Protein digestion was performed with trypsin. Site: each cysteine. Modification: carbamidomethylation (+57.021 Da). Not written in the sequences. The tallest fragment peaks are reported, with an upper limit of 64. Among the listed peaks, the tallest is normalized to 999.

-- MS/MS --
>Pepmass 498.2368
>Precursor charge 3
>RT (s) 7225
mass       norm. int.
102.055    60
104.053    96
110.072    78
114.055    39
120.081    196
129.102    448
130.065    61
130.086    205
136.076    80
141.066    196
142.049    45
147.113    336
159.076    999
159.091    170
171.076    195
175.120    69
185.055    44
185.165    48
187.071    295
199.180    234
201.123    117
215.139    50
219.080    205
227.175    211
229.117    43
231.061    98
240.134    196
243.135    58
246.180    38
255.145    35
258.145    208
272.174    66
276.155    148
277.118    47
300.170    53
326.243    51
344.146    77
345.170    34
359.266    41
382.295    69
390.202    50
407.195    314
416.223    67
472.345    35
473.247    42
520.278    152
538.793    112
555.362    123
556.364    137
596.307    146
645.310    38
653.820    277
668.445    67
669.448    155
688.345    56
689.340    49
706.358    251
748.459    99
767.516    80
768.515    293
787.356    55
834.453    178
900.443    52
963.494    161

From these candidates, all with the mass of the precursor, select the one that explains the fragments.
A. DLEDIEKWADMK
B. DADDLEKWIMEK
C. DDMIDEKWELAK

Best fit: B
Matched b and y ions by option: 3 for A, 12 for B and 3 for C.

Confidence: high
Explained peaks:
immonium E	102.06
immonium M	104.05
y1-H2O+	129.10
y1-NH3+	130.09
y1+	147.11
a2+	159.08
immonium W	159.09
b2+	187.07
internal DL-CO	201.12
internal LE-CO	215.14
internal DL	229.12
internal DD	231.06
internal LE	243.14
y2-H2O+	258.15
internal WI-CO	272.17
y2+	276.16
internal WI	300.17
internal DDL	344.15
y5-NH3++	345.17
y3+	407.20
y7-H2O++	473.25
y4+	520.28
y8++	538.79
y9++	596.31
y10-NH3++	645.31
y10++	653.82
y5-H2O+	688.35
y11++	689.34
y5+	706.36
y6+	834.45
y7+	963.49